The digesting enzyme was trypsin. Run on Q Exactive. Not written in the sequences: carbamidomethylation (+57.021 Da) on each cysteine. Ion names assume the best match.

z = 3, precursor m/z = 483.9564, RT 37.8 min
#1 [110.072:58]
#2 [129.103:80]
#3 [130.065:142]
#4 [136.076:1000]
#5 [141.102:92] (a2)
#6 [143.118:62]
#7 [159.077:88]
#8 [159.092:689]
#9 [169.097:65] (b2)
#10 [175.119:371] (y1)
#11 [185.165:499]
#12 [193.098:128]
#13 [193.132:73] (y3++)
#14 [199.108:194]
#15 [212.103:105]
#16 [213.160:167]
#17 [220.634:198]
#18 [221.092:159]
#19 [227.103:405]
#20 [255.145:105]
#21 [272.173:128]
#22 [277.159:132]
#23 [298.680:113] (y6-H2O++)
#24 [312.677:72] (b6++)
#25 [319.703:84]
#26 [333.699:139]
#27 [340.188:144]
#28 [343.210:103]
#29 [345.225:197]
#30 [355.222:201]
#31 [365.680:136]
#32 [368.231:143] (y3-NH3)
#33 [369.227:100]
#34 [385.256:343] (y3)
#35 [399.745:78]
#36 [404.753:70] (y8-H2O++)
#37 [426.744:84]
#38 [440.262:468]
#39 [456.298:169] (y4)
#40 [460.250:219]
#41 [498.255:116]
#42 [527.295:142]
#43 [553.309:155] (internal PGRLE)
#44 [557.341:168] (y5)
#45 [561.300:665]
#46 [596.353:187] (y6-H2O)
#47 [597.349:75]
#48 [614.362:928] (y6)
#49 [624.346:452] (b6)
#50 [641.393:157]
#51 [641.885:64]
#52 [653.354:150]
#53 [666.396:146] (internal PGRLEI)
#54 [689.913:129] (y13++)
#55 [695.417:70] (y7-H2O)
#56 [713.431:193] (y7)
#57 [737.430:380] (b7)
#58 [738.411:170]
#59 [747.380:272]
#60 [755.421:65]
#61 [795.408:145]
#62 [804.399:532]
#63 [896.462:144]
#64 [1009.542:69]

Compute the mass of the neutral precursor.
Multiplying (m/z − 1.00728) by 3 gives a neutral mass of 1448.847 Da.

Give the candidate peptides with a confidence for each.
APGRLEIVGTAPLR
Confidence in the match: 99%
Not ruled out: -
Probably co-isolated: IVPELTGPNSPAPR (3+), giving 213.16 (b2), 272.17 (y2), 343.21 (y3), 440.26 (y4), 527.30 (y5), 795.41 (y8), 896.46 (y9), 1009.54 (y10)